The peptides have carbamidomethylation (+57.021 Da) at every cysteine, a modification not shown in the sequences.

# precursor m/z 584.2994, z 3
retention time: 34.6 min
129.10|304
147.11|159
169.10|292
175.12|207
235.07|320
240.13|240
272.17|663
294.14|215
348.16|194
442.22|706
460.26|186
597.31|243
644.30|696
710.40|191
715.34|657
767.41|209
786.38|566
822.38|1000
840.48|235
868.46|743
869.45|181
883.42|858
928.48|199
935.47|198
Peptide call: RGPGATGIGTPAAGPGEER [99%]
Modified residues: none
Precursor mass error: +0.3 ppm
Bond coverage: 9 of 18
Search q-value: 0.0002
Residues whose order the peaks leave open: R1-G7, P15-E18
Peak identities: 169.10 [int. PA], 175.12 [y1+], 240.13 [int. PAA], 294.14 [y5++], 442.22 [y9++], 597.31 [b7+], 644.30 [y6+], 710.40 [b8+], 715.34 [y7+], 767.41 [b9+], 786.38 [y8+], 868.46 [b10+], 883.42 [y9+]

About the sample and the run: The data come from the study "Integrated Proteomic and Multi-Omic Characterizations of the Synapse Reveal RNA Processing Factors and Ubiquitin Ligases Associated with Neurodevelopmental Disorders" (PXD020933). The study's record names Homo sapiens and Mus musculus. Proteins were cut into peptides with trypsin. The measurements used Q Exactive as the mass spectrometer and HCD for fragmentation.